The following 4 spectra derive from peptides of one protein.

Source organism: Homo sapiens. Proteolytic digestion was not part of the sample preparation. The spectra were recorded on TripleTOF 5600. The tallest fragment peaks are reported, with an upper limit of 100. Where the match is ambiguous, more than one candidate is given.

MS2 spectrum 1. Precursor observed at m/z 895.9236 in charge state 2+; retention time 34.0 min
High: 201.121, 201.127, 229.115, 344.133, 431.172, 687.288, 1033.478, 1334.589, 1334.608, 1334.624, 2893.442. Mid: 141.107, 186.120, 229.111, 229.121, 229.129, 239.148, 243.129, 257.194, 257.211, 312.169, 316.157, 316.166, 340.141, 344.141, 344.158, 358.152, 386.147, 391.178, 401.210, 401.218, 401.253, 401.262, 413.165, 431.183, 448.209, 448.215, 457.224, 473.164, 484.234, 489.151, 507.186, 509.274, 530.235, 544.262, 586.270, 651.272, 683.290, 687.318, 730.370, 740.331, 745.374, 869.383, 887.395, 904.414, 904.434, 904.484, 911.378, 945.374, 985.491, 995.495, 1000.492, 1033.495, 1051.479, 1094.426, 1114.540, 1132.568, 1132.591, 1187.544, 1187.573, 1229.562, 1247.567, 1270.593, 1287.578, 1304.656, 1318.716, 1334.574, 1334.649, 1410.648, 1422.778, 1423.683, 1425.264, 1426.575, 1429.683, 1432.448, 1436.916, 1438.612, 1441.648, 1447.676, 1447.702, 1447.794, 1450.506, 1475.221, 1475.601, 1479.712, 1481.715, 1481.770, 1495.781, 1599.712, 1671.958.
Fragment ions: a2 (201.121) | y12 (1334.589) | y4-NH3 (431.172) | y9 (1033.478) | b3 (344.141) | b9 (1000.492) | y11 (1247.567) | b8-H2O (869.383) | y10 (1132.568) | b7-H2O (740.331) | y4 (448.209) | b2 (229.121) | internal DLSD (431.183) | b4 (457.224) | y3 (391.178) | y13 (1447.676) | y8 (904.434) | b8 (887.395) | a3 (316.157) | y11-H2O (1229.562) | b5 (544.262) | y10-H2O (1114.540) | y13-H2O (1429.683)
Top hit: DIDLSDVELDDLGKDE [secure]

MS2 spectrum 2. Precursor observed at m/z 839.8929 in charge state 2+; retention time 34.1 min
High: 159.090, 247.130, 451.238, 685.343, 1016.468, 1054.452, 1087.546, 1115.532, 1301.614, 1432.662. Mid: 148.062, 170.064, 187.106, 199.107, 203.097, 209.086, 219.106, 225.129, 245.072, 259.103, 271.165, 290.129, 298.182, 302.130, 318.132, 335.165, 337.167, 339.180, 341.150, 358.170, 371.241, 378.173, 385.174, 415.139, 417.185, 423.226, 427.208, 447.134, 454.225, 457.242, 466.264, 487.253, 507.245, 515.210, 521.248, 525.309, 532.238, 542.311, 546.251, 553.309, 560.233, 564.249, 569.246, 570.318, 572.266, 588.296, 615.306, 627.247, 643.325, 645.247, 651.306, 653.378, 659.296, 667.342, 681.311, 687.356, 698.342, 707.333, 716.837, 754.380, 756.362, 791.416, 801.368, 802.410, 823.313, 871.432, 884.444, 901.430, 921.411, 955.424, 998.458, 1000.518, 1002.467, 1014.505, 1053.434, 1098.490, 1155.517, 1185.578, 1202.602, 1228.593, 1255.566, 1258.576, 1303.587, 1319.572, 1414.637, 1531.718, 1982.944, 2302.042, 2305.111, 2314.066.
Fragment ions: b10 (1115.532) | b12 (1432.662) | b11 (1301.614) | imm. W (159.090) | b6 (685.343) | y2 (247.130) | b9 (1016.468) | a10 (1087.546) | b4 (457.242) | b3-NH3 (341.150) | internal WM-CO (290.129) | y1 (148.062) | internal DSED (447.134) | b8 (901.430) | b5 (570.318) | b10-NH3 (1098.490) | b13 (1531.718) | b12-H2O (1414.637) | y4-H2O (546.251) | b11 2+ (651.306) | internal WM (318.132) | b6-H2O (667.342) | b5-NH3 (553.309) | b9-H2O (998.458) | y3 (378.173) | b3 (358.170) | b7-H2O (754.380) | b12 2+ (716.837) | y4 (564.249) | y11-H2O (1303.587)
Top hit: DKNVLDSEDVWMVE [secure]

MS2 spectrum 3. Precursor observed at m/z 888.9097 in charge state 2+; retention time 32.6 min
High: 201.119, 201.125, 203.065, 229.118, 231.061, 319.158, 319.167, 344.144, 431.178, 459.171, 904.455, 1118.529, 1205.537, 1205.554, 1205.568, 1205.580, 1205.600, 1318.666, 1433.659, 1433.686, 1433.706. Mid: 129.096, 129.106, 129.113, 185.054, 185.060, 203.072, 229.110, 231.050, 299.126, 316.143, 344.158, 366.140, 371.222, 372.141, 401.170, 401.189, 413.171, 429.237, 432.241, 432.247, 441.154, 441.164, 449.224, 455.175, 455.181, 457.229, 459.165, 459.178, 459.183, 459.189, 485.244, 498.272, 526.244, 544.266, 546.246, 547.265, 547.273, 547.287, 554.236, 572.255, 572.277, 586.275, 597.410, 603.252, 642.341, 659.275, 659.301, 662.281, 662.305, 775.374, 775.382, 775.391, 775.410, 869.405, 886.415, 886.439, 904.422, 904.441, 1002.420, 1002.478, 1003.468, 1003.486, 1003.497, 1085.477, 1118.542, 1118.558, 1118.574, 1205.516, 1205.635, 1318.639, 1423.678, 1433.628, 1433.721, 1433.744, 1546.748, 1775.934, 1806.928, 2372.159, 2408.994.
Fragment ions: b3 (344.144) | y11 (1205.554) | b4 (459.171) | b2 (231.061) | y13 (1433.659) | y10 (1118.529) | y3 (319.158) | a4 (431.178) | a2 (203.065) | a3 (316.143) | y6 (662.305) | y12 (1318.639) | y5 (547.273) | a5 (544.266) | y4 (432.247) | internal DDLG (401.170) | y8-H2O (886.415) | y8 (904.422) | b5 (572.255) | y9 (1003.497) | b6 (659.301) | y7 (775.382) | internal IDLS (429.237) | y14 (1546.748) | b5-H2O (554.236) | b4-H2O (441.164) | internal DIDL (457.229) | b9 (1002.420)
Top hit: DDIDLSDVELDDLGKD [secure]

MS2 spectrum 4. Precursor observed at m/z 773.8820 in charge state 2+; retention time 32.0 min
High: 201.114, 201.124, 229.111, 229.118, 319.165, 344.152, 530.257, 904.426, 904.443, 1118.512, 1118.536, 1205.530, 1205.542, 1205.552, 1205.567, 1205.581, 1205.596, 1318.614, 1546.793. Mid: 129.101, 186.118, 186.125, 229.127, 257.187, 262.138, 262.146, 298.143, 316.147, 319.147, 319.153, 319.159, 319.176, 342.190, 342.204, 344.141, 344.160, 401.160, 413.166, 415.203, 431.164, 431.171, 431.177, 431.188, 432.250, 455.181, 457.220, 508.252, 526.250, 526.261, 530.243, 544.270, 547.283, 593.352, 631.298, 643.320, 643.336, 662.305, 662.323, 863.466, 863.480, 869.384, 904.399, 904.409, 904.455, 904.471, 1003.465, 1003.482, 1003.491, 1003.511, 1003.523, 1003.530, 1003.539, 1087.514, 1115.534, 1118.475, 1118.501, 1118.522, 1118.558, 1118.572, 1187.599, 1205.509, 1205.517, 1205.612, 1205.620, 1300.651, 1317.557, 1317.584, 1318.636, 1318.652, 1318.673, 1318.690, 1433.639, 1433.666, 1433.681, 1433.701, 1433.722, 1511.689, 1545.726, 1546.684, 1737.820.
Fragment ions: b2 (229.118) | y8 (904.426) | a2 (201.124) | y11 (1205.552) | b5 (544.270) | y3 (319.159) | b10 (1115.534) | y12 (1318.636) | y9 (1003.491) | b6 (643.336) | internal DLS (316.147) | y10 (1118.522) | y2 (262.138) | y4 (432.250) | internal DLSD (431.177) | b5-H2O (526.250) | y5 (547.283) | a10 (1087.514) | internal DLS-H2O (298.143) | y12-H2O (1300.651) | y4-NH3 (415.203) | internal DVE (344.141) | y5-NH3 (530.243) | y6 (662.305) | y13 (1433.666) | b3 (342.204)
Top hit: IDLSDVELDDLGKD [secure]

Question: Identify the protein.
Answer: Protein disulfide-isomerase A6 (PDIA6, Q15084).

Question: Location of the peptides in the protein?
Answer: DKNVLDSEDVWMVE (171-184), DDIDLSDVELDDLGKD (423-438), DIDLSDVELDDLGKDE (424-439), IDLSDVELDDLGKD (425-438).

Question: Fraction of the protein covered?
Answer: In residues: 31 of 440, or 7%.